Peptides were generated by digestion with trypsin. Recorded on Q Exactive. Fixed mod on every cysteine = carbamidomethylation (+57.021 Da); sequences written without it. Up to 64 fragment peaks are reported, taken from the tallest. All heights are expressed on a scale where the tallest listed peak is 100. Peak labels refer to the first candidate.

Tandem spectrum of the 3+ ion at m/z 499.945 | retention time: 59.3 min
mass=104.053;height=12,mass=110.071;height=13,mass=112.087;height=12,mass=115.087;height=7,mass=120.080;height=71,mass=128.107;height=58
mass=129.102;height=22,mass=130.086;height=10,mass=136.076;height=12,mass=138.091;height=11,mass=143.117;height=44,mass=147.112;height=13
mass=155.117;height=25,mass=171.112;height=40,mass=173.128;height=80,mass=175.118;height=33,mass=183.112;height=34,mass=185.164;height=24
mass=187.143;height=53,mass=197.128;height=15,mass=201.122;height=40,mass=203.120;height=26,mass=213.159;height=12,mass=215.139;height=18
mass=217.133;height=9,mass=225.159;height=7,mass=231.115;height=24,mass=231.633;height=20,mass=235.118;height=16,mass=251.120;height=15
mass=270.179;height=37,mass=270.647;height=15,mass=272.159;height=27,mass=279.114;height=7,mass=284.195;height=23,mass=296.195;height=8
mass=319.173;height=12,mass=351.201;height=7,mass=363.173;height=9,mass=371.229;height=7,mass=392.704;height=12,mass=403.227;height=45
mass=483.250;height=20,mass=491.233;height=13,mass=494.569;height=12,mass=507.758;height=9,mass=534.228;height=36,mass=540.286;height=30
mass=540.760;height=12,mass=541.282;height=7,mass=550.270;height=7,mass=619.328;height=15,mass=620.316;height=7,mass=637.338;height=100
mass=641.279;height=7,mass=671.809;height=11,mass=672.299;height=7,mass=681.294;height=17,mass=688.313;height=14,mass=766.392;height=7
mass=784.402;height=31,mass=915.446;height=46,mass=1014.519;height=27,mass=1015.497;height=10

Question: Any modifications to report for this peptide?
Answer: None to report.

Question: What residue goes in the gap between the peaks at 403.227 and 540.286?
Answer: Taking the difference yields 137.059, in agreement with histidine (H), residue mass 137.059.

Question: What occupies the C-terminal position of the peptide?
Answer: Lysine, K.

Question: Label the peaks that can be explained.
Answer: immonium M at 104.053, immonium H at 110.071, immonium F at 120.080, y1-H2O at 129.102, y1-NH3 at 130.086, y2++ at 138.091, int LG-CO at 143.117, y1 at 147.112, int LG at 171.112, a2 at 173.128, b2-H2O at 183.112, int IV-CO at 185.164, int TL-CO at 187.143, int TL-H2O at 197.128, b2 at 201.122, int VM-CO at 203.120, int IV at 213.159, int TL at 215.139, int VM at 231.115, int PH at 235.118, int MF-CO at 251.120, int GIV at 270.179, y5++ at 270.647, int TLG at 272.159, int MF at 279.114, int LGI at 284.195, b3-H2O at 296.195, y6++ at 319.173, int PHGA at 363.173, b4 at 371.229, y7++ at 392.704, y4 at 403.227, int PHGAQ at 491.233, y9++ at 507.758, y5 at 540.286, y6-NH3 at 620.316, y6 at 637.338, y7 at 784.402, y8 at 915.446, y9 at 1014.519

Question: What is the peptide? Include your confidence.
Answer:
  VTLGIVMFPHGAQK	firm, 99%